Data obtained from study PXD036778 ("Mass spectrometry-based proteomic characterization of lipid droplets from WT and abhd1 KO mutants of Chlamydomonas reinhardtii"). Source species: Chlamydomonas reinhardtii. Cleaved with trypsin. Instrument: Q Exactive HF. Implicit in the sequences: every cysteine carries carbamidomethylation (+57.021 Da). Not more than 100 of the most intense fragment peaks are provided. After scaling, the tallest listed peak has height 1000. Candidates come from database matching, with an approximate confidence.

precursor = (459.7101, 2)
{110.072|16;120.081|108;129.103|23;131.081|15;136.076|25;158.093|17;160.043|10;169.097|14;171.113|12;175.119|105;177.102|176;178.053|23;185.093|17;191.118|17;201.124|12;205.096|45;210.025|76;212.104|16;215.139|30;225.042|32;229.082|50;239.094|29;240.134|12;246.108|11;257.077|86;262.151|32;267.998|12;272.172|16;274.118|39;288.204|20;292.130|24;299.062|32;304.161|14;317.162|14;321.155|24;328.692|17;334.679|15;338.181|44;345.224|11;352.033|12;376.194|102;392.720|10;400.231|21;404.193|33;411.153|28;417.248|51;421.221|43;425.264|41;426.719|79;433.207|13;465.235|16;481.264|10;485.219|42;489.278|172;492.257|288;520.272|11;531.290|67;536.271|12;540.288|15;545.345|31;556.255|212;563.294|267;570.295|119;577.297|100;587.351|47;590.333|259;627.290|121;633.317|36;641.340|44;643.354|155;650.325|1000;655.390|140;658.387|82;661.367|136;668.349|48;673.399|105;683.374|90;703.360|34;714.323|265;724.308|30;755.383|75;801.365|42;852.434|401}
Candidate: GFSAAM[Oxidation]YR [99%]
PTMs: oxidation on M6 | Molecular formula: C40H59N11O12S | Monoisotopic mass: 917.4065 Da | Precursor error: -1.0 ppm | Bonds covered: 6 of 7 | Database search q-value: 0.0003 | Neutral mass: 917.406 Da | Stretches of unproven order: G1-F2
Peaks accounted for: imm. F = 120.081, imm. Y = 136.076, y1-NH3 = 158.093, y1 = 175.119, a2 = 177.102, b2 = 205.096, b3-H2O = 274.118, b3 = 292.130, y2-NH3 = 321.155, y2 = 338.181, y3-CH4SO = 421.221, y3 = 485.219, y4-CH4SO = 492.257, y4 = 556.255, y5-CH4SO = 563.294, y5 = 627.290, y6-CH4SO = 650.325, y6 = 714.323